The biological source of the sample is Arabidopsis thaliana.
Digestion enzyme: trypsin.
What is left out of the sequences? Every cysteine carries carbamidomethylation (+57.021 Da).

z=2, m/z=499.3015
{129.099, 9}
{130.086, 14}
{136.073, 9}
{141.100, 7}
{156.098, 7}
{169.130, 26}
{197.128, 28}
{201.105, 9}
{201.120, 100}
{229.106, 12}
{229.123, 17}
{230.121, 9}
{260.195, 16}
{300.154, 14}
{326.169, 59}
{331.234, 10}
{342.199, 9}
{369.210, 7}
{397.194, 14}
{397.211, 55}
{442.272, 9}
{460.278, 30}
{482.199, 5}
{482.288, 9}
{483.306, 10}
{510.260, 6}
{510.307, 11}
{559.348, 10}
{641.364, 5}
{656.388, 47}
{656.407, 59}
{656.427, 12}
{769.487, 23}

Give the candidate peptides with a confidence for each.
DIIPVEALK
Confidence: almost certain

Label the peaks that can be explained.
260.195,y2 +LK
331.234,y3 +A
460.278,y4 +E
559.348,y5 +V
656.407,y6 +P
769.487,y7 +I
229.123,b2 +DI
342.199,b3 +I
130.086,y1-17
442.272,y4-18
201.120,a2
197.128,int. PV
397.211,int. PVEA

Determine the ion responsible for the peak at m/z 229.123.
The signal at m/z 229.123 corresponds to b2, namely the first 2 residues (DI), charge 1+.

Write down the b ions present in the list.
b2 and b3.

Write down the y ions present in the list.
y2, y3, y4, y5, y6 and y7.